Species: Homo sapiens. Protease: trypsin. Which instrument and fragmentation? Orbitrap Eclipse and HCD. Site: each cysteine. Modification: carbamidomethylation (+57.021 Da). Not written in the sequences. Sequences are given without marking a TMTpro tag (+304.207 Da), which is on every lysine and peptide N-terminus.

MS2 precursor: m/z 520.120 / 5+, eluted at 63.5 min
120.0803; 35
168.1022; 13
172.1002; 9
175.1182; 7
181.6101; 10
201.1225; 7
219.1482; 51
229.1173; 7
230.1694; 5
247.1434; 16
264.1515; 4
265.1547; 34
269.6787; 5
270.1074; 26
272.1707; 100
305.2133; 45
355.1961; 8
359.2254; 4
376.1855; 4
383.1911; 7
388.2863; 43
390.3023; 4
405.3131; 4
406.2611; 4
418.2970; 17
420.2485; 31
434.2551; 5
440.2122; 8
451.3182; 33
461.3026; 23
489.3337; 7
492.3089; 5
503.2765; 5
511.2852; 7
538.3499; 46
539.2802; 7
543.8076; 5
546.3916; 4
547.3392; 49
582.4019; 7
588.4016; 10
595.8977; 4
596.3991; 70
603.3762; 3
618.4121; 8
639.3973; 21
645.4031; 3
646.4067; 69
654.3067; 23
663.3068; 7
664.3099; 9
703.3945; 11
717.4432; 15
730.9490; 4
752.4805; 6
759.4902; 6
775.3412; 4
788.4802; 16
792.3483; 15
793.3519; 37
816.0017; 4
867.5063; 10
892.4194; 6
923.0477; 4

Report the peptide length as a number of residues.
Residues: 16.

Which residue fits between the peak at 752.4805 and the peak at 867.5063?
The distance between the peaks is 115.0258, which fits the residue mass of aspartate (D), 115.0269.

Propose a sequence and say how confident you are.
{"IEVIKPGDLGVDLTSK": "firm, 99%"}

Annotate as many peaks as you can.
y2²⁺ 269.6787; internal-PGD 270.1074; cleaved tag 305.2133; internal-PGDL 383.1911; a1 390.3023; b1 418.2970; y5²⁺ 434.2551; internal-PGDLG 440.2122; y1 451.3182; y2 538.3499; internal-PGDLGV 539.2802; b2 547.3392; b5²⁺ 596.3991; a3 618.4121; y3 639.3973; b3 646.4067; y11²⁺ 703.3945; b8²⁺ 730.9490; y4 752.4805; b4 759.4902; b10²⁺ 816.0017; y5 867.5063; b12²⁺ 923.0477

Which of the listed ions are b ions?
b1, b2, b3, b4, b5, b8, b10 and b12.

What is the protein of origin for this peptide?
Electron transfer flavoprotein subunit beta (ETFB, P38117), residues 206 to 221.

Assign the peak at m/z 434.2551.
mz=434.2551; ion=y5²⁺; description=the last 5 residues (DLTSK), charge 2+

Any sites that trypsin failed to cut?
Missed sites: 0.